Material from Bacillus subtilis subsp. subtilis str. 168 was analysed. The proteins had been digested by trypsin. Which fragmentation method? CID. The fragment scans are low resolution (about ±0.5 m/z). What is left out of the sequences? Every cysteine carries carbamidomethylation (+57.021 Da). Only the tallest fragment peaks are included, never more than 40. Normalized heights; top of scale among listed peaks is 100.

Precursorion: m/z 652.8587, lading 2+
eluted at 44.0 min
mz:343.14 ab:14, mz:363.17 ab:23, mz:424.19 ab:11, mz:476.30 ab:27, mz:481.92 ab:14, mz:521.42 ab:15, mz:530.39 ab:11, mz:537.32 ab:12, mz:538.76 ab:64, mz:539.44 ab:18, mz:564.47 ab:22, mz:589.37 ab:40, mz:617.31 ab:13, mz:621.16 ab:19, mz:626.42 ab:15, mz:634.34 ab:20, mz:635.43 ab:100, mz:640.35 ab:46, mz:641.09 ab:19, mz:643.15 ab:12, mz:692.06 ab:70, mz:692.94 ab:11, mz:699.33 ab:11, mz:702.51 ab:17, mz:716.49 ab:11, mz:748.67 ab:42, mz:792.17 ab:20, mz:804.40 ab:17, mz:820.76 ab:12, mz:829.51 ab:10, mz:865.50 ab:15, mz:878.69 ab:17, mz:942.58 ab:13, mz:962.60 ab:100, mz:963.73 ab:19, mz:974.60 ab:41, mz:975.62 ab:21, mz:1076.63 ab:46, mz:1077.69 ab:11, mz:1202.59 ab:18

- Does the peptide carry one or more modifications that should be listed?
  No, there is none to report.

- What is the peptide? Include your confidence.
  LDNPYILITDK
Confidence in the match: near certain

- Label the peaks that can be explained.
  363.17	y3 +TDK
476.30	y4 +I
589.37	y5 +L
702.51	y6 +I
865.50	y7 +Y
962.60	y8 +P
481.92	y8^2+
1076.63	y9 +N
538.76	y9^2+
343.14	b3 +LDN
716.49	b6 +PYI
829.51	b7 +L
942.58	b8 +I
699.33	b6-NH3
963.73	y8 13C
1077.69	y9 13C

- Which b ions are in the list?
  b3, b6, b7 and b8.